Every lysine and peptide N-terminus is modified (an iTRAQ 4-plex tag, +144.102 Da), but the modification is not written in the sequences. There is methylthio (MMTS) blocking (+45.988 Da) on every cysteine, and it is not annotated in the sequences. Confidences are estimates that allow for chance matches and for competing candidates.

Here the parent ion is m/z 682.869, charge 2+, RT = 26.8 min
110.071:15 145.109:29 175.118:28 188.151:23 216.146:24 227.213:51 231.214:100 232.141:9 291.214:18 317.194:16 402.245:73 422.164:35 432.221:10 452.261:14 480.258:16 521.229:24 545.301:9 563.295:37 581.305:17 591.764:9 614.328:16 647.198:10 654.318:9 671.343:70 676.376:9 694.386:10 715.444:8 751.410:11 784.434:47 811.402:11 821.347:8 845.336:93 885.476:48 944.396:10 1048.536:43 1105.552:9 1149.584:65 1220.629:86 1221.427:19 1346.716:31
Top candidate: ATYTLGPDGAVR (confidence 0.99)
Modifications: only the fixed ones
Calculated monoisotopic mass: 1363.7218 Da
Explained intensity: 52%
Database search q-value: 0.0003
Measured neutral mass: 1363.723 Da
Fragment annotation: whole tag 145.109, y1 175.118, a1 188.151, b1 216.146, b2 317.194, y4 402.245, a3 452.261, b3 480.258, b4-H2O 563.295, b4 581.305, y6 614.328, y7-NH3 654.318, y7 671.343, b5-H2O 676.376, b5 694.386, b6 751.410, y8 784.434, y9 885.476, y10 1048.536, y11 1149.584

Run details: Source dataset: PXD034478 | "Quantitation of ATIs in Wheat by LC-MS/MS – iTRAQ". The study covers Triticum aestivum and Triticum turgidum subsp. durum. The sample: material: wholemeal flour (grain); extract: total extractable protein (50% 1-propanol, Tris-HCl, DTT), tryptic peptides; itraq mix: control cultivar (114, 116) and ATI-silenced line (115, 117). The digestion used trypsin. Tandem mass spectra were obtained on Q Exactive HF.